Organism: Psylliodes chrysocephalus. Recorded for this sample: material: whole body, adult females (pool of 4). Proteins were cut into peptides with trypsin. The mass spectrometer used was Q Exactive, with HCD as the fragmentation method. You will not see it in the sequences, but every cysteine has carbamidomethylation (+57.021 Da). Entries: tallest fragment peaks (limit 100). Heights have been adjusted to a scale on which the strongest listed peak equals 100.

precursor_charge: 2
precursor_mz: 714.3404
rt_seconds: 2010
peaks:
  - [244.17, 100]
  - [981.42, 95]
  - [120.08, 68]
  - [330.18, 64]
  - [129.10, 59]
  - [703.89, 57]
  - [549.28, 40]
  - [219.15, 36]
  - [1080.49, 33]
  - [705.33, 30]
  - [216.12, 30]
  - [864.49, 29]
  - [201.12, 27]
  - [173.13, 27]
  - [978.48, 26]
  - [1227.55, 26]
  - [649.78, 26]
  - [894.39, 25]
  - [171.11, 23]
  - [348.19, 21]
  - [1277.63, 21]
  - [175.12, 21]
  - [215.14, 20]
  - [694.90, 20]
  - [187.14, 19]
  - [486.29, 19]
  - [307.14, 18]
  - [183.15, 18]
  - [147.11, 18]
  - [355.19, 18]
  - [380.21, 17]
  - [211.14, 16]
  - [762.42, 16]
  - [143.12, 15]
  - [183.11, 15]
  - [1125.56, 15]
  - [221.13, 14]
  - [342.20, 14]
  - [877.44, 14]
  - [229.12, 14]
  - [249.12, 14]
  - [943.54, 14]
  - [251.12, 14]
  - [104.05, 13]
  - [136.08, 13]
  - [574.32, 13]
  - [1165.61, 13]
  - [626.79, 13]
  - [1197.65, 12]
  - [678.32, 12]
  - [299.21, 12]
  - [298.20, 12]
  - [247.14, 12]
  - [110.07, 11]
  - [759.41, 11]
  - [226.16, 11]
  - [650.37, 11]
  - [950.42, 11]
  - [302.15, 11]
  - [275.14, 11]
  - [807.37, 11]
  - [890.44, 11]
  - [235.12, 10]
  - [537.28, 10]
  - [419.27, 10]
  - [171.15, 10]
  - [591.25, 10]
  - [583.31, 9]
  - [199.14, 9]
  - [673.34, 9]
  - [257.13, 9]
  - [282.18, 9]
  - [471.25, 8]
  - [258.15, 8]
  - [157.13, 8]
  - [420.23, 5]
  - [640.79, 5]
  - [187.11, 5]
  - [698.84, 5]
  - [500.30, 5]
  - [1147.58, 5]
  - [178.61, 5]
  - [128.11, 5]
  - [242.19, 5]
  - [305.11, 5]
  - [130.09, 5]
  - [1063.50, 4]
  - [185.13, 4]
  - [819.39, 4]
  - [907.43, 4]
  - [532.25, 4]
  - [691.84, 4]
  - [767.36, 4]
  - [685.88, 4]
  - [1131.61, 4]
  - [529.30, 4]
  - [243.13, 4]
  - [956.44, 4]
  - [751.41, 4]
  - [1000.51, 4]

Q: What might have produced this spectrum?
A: VTFVSSEEELCK
Match probability: 0.99

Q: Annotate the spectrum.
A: 120.08 [F immonium], 129.10 [y1-H2O], 130.09 [y1-NH3], 147.11 [y1], 173.13 [a2], 183.11 [b2-H2O], 201.12 [b2], 307.14 [y2], 330.18 [b3-H2O], 348.19 [b3], 420.23 [y3], 549.28 [y4], 678.32 [y5], 705.33 [precursor-H2O(2+)], 894.39 [y7], 981.42 [y8], 1080.49 [y9], 1227.55 [y10]

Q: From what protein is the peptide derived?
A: CRAL-TRIO domain-containing protein (PSYICH_LOCUS10647, A0A9P0GHK5), residues 205 to 216.